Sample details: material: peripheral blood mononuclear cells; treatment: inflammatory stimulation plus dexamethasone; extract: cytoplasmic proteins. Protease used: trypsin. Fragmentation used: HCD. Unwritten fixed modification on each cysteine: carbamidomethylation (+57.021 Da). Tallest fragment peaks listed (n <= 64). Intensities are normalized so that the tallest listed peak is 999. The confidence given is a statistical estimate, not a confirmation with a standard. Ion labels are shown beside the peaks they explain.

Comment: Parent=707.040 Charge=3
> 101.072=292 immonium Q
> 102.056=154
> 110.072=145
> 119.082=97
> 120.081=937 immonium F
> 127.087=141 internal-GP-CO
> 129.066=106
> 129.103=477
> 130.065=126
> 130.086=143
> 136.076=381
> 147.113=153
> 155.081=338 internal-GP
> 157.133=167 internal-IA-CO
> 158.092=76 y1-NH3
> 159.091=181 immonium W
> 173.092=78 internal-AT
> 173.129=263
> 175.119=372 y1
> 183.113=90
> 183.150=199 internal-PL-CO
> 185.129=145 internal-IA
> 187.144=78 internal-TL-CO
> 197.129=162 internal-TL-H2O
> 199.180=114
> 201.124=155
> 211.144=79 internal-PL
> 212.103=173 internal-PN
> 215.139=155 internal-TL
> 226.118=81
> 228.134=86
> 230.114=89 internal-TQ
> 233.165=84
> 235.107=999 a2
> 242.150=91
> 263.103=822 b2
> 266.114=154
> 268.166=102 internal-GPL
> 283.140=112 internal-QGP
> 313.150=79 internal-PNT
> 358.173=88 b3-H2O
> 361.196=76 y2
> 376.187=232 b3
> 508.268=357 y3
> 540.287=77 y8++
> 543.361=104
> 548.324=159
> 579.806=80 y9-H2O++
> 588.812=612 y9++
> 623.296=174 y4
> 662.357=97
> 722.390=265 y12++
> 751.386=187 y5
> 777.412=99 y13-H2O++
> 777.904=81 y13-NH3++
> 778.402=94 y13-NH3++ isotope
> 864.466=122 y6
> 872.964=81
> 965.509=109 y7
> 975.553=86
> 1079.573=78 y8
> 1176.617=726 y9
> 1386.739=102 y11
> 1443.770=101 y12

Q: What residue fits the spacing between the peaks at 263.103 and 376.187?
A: Gap 113.084: leucine or isoleucine (L/I), residue mass 113.084.

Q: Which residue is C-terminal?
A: Residue: arginine (R).

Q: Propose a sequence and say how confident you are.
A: DFIATQGPLPNTLKDFWR
Certainty: 99%
Alternative assignments: none

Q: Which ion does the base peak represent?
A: The annotation at m/z 235.107 is a2, which stands for the first 2 residues (DF), charge 1+, minus CO.

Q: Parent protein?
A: Receptor-type tyrosine-protein phosphatase eta (PTPRJ, Q12913), residues 1108 to 1125.

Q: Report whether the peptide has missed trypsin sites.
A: Missed cleavage count: 1; located after K14.